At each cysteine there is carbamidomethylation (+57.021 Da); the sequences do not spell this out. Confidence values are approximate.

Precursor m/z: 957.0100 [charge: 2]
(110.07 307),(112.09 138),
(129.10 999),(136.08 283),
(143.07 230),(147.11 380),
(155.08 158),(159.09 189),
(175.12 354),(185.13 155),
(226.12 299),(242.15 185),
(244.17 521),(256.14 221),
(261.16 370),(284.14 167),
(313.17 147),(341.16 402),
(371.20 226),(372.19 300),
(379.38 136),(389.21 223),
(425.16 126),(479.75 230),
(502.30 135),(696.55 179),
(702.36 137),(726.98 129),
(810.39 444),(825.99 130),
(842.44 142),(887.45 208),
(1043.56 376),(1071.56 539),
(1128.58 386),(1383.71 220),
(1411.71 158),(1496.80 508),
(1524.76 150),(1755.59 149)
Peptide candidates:
1. RQFAAQANAIGPWIQNK (0.99)
Modifications: none | Bonds covered: 9 of 16 | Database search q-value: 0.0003 | Protein match: Alpha-actinin-2 (Actn2, Q9JI91) | Organism: Mus musculus | Neutral mass: 1912.005 Da | Residues the ladder does not order: R1-Q6, A7-N8, P12-W13
Fragment ions: 129.10 [y1-H2O] | 1071.56 [b10] | 341.16 [int(GPW)] | 1128.58 [b11] | 147.11 [y1] | 261.16 [y2] | 372.19 [y3-NH3] | 479.75 [b9(2+)] | 371.20 [y3-H2O] | 389.21 [y3] | 887.45 [b8] | 159.09 [immonium W] | 242.15 [int(AIG)] | 1411.71 [b13] | 842.44 [y7] | 112.09 [immonium R-NH3] | 702.36 [b6] | 502.30 [y4]

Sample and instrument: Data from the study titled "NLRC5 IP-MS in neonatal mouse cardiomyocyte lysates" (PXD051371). This one is from Mus musculus. The protein sample was treated with trypsin for digestion. Recorded with HCD fragmentation (instrument: Q Exactive HF).